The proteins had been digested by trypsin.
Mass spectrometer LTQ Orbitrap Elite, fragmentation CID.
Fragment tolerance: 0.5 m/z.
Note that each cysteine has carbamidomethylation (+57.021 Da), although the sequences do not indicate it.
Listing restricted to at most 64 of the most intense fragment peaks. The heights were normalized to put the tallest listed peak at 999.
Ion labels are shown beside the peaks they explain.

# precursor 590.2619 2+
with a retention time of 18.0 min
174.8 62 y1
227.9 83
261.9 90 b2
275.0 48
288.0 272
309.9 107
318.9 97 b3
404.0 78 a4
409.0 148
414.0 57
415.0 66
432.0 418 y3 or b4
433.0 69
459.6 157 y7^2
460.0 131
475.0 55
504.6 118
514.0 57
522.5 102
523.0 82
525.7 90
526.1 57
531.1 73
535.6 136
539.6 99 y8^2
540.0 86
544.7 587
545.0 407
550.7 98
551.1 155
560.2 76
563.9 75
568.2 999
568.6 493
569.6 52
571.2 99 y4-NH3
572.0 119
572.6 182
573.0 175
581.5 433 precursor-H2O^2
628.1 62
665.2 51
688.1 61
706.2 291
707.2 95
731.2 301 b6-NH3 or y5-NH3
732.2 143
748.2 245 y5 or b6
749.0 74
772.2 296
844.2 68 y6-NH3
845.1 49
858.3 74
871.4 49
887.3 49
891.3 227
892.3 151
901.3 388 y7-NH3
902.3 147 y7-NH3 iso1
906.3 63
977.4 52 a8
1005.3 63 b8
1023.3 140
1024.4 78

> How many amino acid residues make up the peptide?
It contains 9 residues.

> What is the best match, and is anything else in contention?
TCGLCRPCR 0.99

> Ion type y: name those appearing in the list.
y1, y7 and y8.

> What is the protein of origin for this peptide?
Zinc-binding dehydrogenase (GUK36_04005, A0A444I7N4, Rhizobium leguminosarum), residues 90 to 98 (not unique: other genes encoding it, 17).

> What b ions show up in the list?
b2, b3 and b8.